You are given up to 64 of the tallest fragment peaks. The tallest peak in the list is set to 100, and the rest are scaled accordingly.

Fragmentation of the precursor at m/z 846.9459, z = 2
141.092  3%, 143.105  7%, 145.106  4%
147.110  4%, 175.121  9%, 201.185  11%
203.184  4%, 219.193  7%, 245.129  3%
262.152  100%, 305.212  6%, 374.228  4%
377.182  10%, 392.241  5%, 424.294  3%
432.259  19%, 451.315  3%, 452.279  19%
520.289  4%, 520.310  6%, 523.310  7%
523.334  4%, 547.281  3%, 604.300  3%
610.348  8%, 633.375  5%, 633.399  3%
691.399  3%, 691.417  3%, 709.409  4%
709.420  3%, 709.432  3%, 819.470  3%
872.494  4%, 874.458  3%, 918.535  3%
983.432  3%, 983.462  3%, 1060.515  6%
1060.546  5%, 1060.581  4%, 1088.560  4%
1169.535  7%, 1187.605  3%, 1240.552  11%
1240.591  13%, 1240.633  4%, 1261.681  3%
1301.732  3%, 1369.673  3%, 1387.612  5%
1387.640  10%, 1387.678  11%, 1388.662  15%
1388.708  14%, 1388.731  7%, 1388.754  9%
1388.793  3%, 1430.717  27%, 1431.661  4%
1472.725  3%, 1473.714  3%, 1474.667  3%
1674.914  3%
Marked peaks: [(175.121, "y1+ +R"), (432.259, "y4+ +GTV"), (547.281, "y5+ +D"), (874.458, "y8+ +VVE"), (1060.546, "y9+ +W"), (1301.732, "y11+ +QI"), (392.241, "b1+ +[iTRAQ8plex]-S"), (520.310, "b2+ +Q"), (633.399, "b3+ +I"), (819.470, "b4+ +W"), (918.535, "b5+ +V"), (1261.681, "b8+ +VED"), (305.212, "whole tag")]
Sequence: [iTRAQ8plex]-SQIWVVEDGTVR, good, 90%
Chemical formula: C68[13C]7H121N20[15N]O23; Intensity explained: 15%; Backbone bonds with an ion: 8 of 11; Precursor neutral mass: 1691.877 Da

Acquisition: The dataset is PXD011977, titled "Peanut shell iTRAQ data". The sample under study is from Arachis hypogaea. Conditions of this sample: run type: fraction series; material: shell; extract: high-pH reversed-phase peptide fraction; itraq channels: mixed treatment conditions. Protease used: trypsin. MS used: TripleTOF 5600.